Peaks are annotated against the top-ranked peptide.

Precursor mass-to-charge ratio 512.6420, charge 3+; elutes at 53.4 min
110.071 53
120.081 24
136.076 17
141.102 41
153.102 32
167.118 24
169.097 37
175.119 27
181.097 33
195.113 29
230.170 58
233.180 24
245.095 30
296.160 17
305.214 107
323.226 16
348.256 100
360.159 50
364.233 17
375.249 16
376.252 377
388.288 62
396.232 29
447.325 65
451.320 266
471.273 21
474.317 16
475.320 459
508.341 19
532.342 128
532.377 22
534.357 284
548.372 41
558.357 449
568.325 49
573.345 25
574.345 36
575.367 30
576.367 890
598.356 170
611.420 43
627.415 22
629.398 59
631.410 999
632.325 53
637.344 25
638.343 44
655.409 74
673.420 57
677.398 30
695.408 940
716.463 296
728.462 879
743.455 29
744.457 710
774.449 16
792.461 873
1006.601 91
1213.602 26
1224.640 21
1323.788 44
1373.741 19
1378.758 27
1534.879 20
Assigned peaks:
451.320: y1 +K[+304.2071]
598.356: y2 +M[+15.9949]
695.408: y3 +P
792.461: y4 +P
376.252: b1 +[+304.2071]-A
475.320: b2 +V
576.367: b3 +T
673.420: b4 +P
744.457: b5 +A
534.357: y2-CH4SO
631.410: y3-CH4SO
677.398: y3-H2O
728.462: y4-CH4SO
774.449: y4-H2O
558.357: b3-H2O
655.409: b4-H2O
348.256: a1
447.325: a2
548.372: a3
716.463: a5
141.102: int PA-CO
167.118: int PP-CO
169.097: int PA
195.113: int PP
245.095: int PM[+15.9949]
305.214: tag ion
Proposed peptide: [+304.2071]-AVTPAPPM[+15.9949]K[+304.2071]
Probability: 99%
Elemental formula: C57[13C]14H120N12[15N]4O18S; Theoretical neutral mass: 1534.9038 Da; Mass error: +0.2 ppm; Cleavages seen: 8 of 8; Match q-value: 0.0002; Residues the ladder does not order: none

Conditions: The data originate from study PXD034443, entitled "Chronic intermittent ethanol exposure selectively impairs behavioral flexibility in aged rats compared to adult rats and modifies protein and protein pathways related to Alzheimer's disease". Taxon: Rattus norvegicus. Recorded for this sample: material: hippocampus; time: young adult (8 weeks old at start); tmt mix: ethanol gavage and water gavage rats; fraction: 8. The digesting enzyme was trypsin. Instrument used: Q Exactive HF.